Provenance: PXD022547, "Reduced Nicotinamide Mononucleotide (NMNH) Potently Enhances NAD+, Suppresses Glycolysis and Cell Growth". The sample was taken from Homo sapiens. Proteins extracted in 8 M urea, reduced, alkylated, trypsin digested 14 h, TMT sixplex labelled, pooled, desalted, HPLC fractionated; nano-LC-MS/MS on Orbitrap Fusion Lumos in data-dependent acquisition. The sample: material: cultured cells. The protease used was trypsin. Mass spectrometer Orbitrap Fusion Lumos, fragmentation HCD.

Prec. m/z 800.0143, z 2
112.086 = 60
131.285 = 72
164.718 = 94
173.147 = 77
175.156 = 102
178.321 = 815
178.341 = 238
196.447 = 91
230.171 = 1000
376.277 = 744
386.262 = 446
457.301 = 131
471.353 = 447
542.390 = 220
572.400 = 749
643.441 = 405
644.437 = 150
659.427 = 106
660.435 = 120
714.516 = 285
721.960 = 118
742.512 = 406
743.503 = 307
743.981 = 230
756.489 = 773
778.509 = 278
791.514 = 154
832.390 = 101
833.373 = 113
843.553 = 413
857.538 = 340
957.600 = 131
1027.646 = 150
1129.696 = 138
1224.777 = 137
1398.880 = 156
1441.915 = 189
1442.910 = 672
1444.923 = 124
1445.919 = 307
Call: LK[TMT6plex]ATVTPSPVK[TMT6plex], 0.99
Share of listed intensity explained: 53%
Bond coverage: 8 of 10
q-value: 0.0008
Organism: Homo sapiens
Matched peaks:
tag ion	230.171
y1+	376.277
b2+	471.353
b3+	542.390
y3+	572.400
b4+	643.441
y4+	659.427
a5+	714.516
b5+	742.512
y5+	756.489
precursor-NH3++	791.514
b6+	843.553
y6+	857.538
b8+	1027.646